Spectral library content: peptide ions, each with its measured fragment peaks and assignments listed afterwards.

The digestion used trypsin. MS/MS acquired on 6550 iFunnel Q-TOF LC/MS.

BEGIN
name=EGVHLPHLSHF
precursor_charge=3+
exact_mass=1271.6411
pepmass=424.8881
│ m/z │ Intensity │ label │
│ 70.065 │ 167 │ P immonium │
│ 71.086 │ 41 │  │
│ 72.081 │ 209 │ V immonium │
│ 84.044 │ 122 │ E-H2O immonium │
│ 86.096 │ 244 │ L/I immonium │
│ 99.120 │ 44 │  │
│ 102.056 │ 143 │ a1 │
│ 110.071 │ 1000 │ H immonium │
│ 111.044 │ 44 │  │
│ 120.080 │ 488 │ F immonium │
│ 121.087 │ 36 │  │
│ 129.054 │ 57 │  │
│ 129.100 │ 55 │  │
│ 166.061 │ 90 │  │
│ 166.086 │ 245 │ y1 │
│ 179.091 │ 55 │  │
│ 179.139 │ 45 │  │
│ 186.114 │ 34 │  │
│ 187.071 │ 60 │ b2 │
│ 201.122 │ 41 │ internal LS │
│ 203.084 │ 43 │  │
│ 207.127 │ 59 │  │
│ 210.139 │ 35 │  │
│ 223.095 │ 39 │  │
│ 223.155 │ 163 │ internal HL-CO │
│ 225.098 │ 135 │ internal SH │
│ 235.080 │ 39 │  │
│ 235.118 │ 68 │ internal PH │
│ 235.140 │ 48 │  │
│ 237.134 │ 41 │ internal VH │
│ 241.065 │ 39 │  │
│ 251.149 │ 66 │ internal HL │
│ 262.081 │ 34 │  │
│ 281.052 │ 43 │  │
│ 294.151 │ 146 │  │
│ 303.146 │ 217 │ y2 │
│ 320.173 │ 35 │  │
│ 325.655 │ 52 │  │
│ 348.208 │ 37 │  │
│ 354.522 │ 101 │  │
│ 362.699 │ 65 │  │
│ 363.195 │ 36 │  │
│ 369.191 │ 69 │ y6^2 │
│ 377.194 │ 107 │  │
│ 390.178 │ 54 │ y3 │
│ 405.185 │ 161 │ b4-H2O │
│ 413.205 │ 47 │  │
│ 417.223 │ 52 │  │
│ 419.551 │ 34 │  │
│ 420.221 │ 45 │  │
│ 421.212 │ 42 │  │
│ 422.231 │ 47 │  │
│ 435.244 │ 37 │  │
│ 447.262 │ 36 │  │
│ 467.238 │ 43 │  │
│ 490.270 │ 65 │  │
│ 503.257 │ 68 │ y4 │
│ 504.268 │ 56 │  │
│ 518.268 │ 98 │ b5-H2O │
│ 520.274 │ 49 │  │
│ 544.289 │ 34 │  │
│ 615.316 │ 37 │ b6-H2O │
│ 737.361 │ 53 │ y6 │
│ 752.372 │ 45 │ b7-H2O │
END
ID confidence: secure, 99%

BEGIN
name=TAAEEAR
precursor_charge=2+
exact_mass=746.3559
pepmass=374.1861
│ m/z │ Intensity │ label │
│ 56.048 │ 69 │  │
│ 58.066 │ 42 │  │
│ 73.048 │ 39 │  │
│ 74.061 │ 495 │ a1 │
│ 84.081 │ 68 │  │
│ 86.097 │ 111 │  │
│ 101.071 │ 123 │  │
│ 110.071 │ 40 │  │
│ 112.089 │ 100 │  │
│ 113.068 │ 90 │  │
│ 115.089 │ 57 │  │
│ 115.107 │ 37 │  │
│ 116.071 │ 58 │  │
│ 120.064 │ 47 │  │
│ 127.085 │ 60 │  │
│ 145.058 │ 49 │  │
│ 145.097 │ 725 │ a2 │
│ 147.095 │ 38 │  │
│ 154.088 │ 54 │  │
│ 158.092 │ 419 │ y1-NH3 │
│ 158.974 │ 49 │  │
│ 172.110 │ 43 │  │
│ 173.091 │ 338 │ b2 │
│ 173.129 │ 279 │  │
│ 175.118 │ 1000 │ y1 │
│ 176.101 │ 45 │  │
│ 187.067 │ 98 │  │
│ 192.953 │ 44 │  │
│ 201.086 │ 62 │ internal AE │
│ 201.125 │ 277 │  │
│ 224.137 │ 54 │  │
│ 233.595 │ 75 │  │
│ 244.121 │ 133 │  │
│ 245.010 │ 59 │  │
│ 246.155 │ 130 │ y2 │
│ 261.027 │ 37 │  │
│ 266.997 │ 42 │  │
│ 267.992 │ 37 │  │
│ 269.993 │ 65 │  │
│ 271.179 │ 104 │  │
│ 307.810 │ 40 │  │
│ 309.151 │ 44 │  │
│ 310.186 │ 119 │  │
│ 329.642 │ 36 │  │
│ 330.130 │ 76 │ internal AEE │
│ 332.159 │ 39 │  │
│ 334.135 │ 39 │  │
│ 340.161 │ 38 │  │
│ 340.194 │ 63 │  │
│ 341.017 │ 62 │  │
│ 356.067 │ 106 │  │
│ 357.186 │ 42 │ y3-H2O │
│ 358.213 │ 64 │  │
│ 359.065 │ 44 │  │
│ 359.209 │ 86 │  │
│ 363.583 │ 60 │  │
│ 376.194 │ 202 │  │
│ 394.208 │ 43 │  │
│ 412.190 │ 48 │  │
│ 486.223 │ 49 │ y4-H2O │
│ 504.240 │ 41 │ y4 │
│ 557.260 │ 58 │ y5-H2O │
│ 575.274 │ 415 │ y5 │
│ 646.316 │ 126 │ y6 │
END
ID confidence: secure, 98%

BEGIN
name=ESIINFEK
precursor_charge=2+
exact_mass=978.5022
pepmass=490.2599
│ m/z │ Intensity │ label │
│ 69.070 │ 24 │  │
│ 70.066 │ 36 │  │
│ 73.042 │ 26 │  │
│ 84.045 │ 39 │ E-H2O immonium │
│ 84.080 │ 34 │ K-NH3 immonium │
│ 86.097 │ 1000 │ L/I immonium │
│ 102.055 │ 139 │ a1 │
│ 104.053 │ 27 │  │
│ 110.069 │ 26 │  │
│ 120.081 │ 26 │ F immonium │
│ 126.056 │ 47 │  │
│ 129.103 │ 44 │ y1-H2O │
│ 136.072 │ 25 │  │
│ 147.113 │ 99 │ y1 │
│ 155.120 │ 31 │  │
│ 171.076 │ 42 │  │
│ 173.129 │ 66 │  │
│ 189.089 │ 34 │ a2 │
│ 194.127 │ 24 │  │
│ 198.080 │ 22 │  │
│ 199.072 │ 119 │ b2-H2O │
│ 217.081 │ 68 │ b2 │
│ 219.133 │ 29 │  │
│ 228.135 │ 37 │ internal IN │
│ 231.169 │ 24 │  │
│ 234.122 │ 29 │ internal NF-CO │
│ 241.139 │ 22 │  │
│ 258.155 │ 99 │  │
│ 259.143 │ 26 │  │
│ 262.118 │ 51 │ internal NF │
│ 276.156 │ 67 │ y2 │
│ 277.163 │ 41 │  │
│ 278.159 │ 28 │  │
│ 284.158 │ 42 │  │
│ 286.155 │ 24 │  │
│ 288.102 │ 23 │  │
│ 293.113 │ 33 │  │
│ 312.150 │ 27 │  │
│ 336.132 │ 27 │  │
│ 336.148 │ 35 │  │
│ 345.084 │ 26 │  │
│ 351.146 │ 27 │  │
│ 354.138 │ 83 │  │
│ 374.131 │ 29 │  │
│ 375.200 │ 27 │ internal INF │
│ 391.164 │ 37 │ internal NFE │
│ 397.245 │ 30 │  │
│ 409.183 │ 28 │  │
│ 410.242 │ 25 │  │
│ 415.188 │ 26 │  │
│ 423.225 │ 69 │ y3 │
│ 425.237 │ 28 │ b4-H2O │
│ 447.264 │ 27 │  │
│ 501.207 │ 26 │  │
│ 520.239 │ 62 │ y4-NH3 │
│ 537.266 │ 130 │ y4 │
│ 650.351 │ 149 │ y5 │
│ 652.348 │ 50 │  │
│ 763.426 │ 35 │  │
│ 764.440 │ 44 │  │
│ 765.414 │ 24 │  │
│ 834.333 │ 21 │  │
│ 850.466 │ 37 │ y7 │
│ 853.358 │ 25 │  │
END
ID confidence: secure, 99%